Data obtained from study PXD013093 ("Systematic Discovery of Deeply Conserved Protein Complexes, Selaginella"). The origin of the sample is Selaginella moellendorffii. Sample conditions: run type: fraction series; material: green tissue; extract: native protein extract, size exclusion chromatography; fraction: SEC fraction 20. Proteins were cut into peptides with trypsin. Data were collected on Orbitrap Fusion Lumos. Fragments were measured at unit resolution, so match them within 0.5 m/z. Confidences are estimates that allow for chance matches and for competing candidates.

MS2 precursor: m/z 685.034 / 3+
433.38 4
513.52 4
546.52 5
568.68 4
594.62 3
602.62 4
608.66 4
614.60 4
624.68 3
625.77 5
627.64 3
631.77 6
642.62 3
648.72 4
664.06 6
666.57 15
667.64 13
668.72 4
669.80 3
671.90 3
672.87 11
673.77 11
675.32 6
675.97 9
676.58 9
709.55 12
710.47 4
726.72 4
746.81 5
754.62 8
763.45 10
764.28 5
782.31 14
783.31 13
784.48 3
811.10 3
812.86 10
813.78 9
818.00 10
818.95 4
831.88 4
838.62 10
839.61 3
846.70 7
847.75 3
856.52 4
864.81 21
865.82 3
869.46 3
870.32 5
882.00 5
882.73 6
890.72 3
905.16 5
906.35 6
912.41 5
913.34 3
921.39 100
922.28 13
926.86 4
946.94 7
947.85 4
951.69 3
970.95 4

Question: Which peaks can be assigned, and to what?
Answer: y14++ (921.39), y13++ (864.81), y5+ (709.55), b11++ (672.87), y6+ (838.62), b12++ (754.62), y5+ M+1 (710.47), y6+ M+1 (839.61)

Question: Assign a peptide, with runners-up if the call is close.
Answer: IVLYLKEDQLEYLEER
Confidence in the match: confident, 99%

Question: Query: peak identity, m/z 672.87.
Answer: For m/z 672.87, the assignment is b11++: the first 11 residues (IVLYLKEDQLE), charge 2+.